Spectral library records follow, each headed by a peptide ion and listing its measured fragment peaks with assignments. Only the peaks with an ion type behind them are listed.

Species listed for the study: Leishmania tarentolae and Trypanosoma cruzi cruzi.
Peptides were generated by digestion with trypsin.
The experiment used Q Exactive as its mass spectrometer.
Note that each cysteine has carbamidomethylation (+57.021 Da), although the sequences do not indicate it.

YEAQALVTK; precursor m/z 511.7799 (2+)
72.082 → 21 immonium V,
84.045 → 26 immonium E-H2O,
84.081 → 35 immonium K-NH3,
86.097 → 18 immonium L/I,
101.071 → 29 immonium Q,
102.055 → 50 immonium E,
129.103 → 61 y(1)-H2O,
130.087 → 17 y(1)-NH3,
136.076 → 999 immonium Y,
147.113 → 55 y(1),
185.129 → 21 int AL,
200.103 → 47 int AQ,
230.150 → 13 y(2)-H2O,
248.160 → 100 y(2),
265.118 → 488 a(2),
271.140 → 76 int AQA,
284.198 → 14 int ALV,
293.113 → 206 b(2),
313.187 → 12 int QAL,
347.229 → 65 y(3),
364.150 → 22 b(3),
384.224 → 51 int AQAL,
400.182 → 14 int EAQA,
460.314 → 28 y(4),
531.351 → 73 y(5),
642.385 → 15 y(6)-NH3,
659.406 → 41 y(6),
730.446 → 236 y(7),
841.475 → 17 y(8)-H2O,
859.492 → 55 y(8)
Confidence: very high, 99%

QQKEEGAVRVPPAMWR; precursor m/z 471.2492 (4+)
159.091 → 140 immonium W,
175.119 → 545 y(1),
240.097 → 155 b(2)-NH3,
344.171 → 268 y(2)-NH3,
361.198 → 658 y(2),
466.996 → 334 prec-NH3^4,
492.238 → 999 y(3),
497.236 → 184 b(4)-NH3,
505.257 → 716 b(9)-NH3^2,
554.296 → 377 b(10)-H2O^2,
554.791 → 919 b(10)-NH3^2,
556.312 → 137 y(9)^2,
563.278 → 638 y(4),
591.830 → 136 y(10)^2,
620.343 → 872 y(11)^2,
660.328 → 680 y(5),
684.860 → 309 y(12)^2,
687.364 → 168 b(13)-NH3^2,
749.383 → 263 y(13)^2,
749.885 → 322 y(13)^2 isotope,
757.386 → 206 y(6)
Confidence: very high, 99%